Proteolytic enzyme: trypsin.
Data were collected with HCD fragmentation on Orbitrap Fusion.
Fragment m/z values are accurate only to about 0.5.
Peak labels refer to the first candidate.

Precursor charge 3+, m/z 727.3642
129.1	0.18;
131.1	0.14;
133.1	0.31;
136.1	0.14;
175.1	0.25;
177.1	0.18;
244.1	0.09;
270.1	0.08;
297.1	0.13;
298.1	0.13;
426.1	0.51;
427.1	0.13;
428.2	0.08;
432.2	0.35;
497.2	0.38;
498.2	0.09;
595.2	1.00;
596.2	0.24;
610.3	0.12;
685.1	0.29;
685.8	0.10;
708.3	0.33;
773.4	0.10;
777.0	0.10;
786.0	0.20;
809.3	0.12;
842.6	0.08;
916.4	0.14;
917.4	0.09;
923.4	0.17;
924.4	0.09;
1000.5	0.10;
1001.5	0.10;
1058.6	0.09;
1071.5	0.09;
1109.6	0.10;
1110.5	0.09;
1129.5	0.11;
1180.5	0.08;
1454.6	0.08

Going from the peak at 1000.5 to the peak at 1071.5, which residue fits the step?
The spacing of 71.0 matches alanine (A), whose residue mass is 71.0.

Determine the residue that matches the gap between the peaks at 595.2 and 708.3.
The gap comes to 113.1. The residue that fits is leucine or isoleucine (L/I), residue mass 113.1.

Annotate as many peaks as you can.
m/z 175.1: y_1 +R
m/z 432.2: y_4 +GSI
m/z 595.2: y_5 +Y
m/z 708.3: y_6 +I
m/z 809.3: y_7 +T
m/z 923.4: y_8 +N
m/z 1109.6: y_10 +GE
m/z 1180.5: y_11 +A
m/z 786.0: y_14^2+ +DKF
m/z 842.6: y_15^2+ +I
m/z 426.1: b_3 +(-17.03)-QWQ
m/z 497.2: b_4 +A
m/z 610.3: b_5 +I
m/z 1000.5: b_8 +DKF
m/z 1071.5: b_9 +A
m/z 777.0: y_14-18^2+
m/z 1454.6: b_13-18
m/z 270.1: y_2-18 or a_2
m/z 136.1: Y immonium
m/z 498.2: b_4 M+1
m/z 596.2: y_5 M+1
m/z 924.4: y_8 M+1

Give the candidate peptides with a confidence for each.
(-17.03)-QWQAIDKFAGENTIYGSIR - 99%